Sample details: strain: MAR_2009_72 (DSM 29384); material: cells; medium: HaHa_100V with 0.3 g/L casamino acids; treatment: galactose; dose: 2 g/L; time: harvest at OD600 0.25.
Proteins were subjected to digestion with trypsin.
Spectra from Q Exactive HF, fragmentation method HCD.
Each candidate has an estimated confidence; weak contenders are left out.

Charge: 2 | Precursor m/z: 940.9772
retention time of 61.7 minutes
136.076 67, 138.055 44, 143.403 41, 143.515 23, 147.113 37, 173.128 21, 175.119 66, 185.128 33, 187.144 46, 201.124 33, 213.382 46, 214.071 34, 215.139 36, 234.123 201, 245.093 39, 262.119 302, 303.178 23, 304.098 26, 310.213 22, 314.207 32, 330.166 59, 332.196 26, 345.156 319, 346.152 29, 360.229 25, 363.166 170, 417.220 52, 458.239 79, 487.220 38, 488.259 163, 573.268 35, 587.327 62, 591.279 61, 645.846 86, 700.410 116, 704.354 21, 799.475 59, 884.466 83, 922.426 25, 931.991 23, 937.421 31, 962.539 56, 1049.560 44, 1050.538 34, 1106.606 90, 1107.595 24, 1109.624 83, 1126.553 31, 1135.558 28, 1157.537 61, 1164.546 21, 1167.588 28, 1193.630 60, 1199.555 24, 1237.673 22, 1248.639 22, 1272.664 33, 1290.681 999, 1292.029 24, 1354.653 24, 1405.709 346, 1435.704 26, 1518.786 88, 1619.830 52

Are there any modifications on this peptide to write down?
Negative.

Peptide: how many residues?
Residue count: 17.

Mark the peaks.
136.076 imm(Y); 175.119 y1; 187.144 int(TI-CO); 215.139 int(TI); 234.123 a2; 245.093 b2-NH3; 262.119 b2; 303.178 y2; 330.166 int(TID); 345.156 b3-H2O; 363.166 b3; 417.220 y3; 458.239 b4-H2O; 488.259 y4; 573.268 b5-H2O; 587.327 y5; 591.279 b5; 645.846 y12 2+; 700.410 y6; 799.475 y7; 962.539 y8; 1106.606 y10; 1193.630 y11; 1272.664 y12-H2O; 1290.681 y12; 1405.709 y13; 1518.786 y14; 1619.830 y15

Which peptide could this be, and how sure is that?
NFTIDPSGSYVLVANQR
Posterior probability: 99%
Competing matches: none

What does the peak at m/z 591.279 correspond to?
The m/z 591.279 peak is b5, meaning the first 5 residues (NFTID), charge 1+.

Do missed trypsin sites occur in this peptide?
Missed sites: 0.

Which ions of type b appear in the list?
b2, b3 and b5.

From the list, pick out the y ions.
y1, y2, y3, y4, y5, y6, y7, y8, y10, y11, y12, y13, y14 and y15.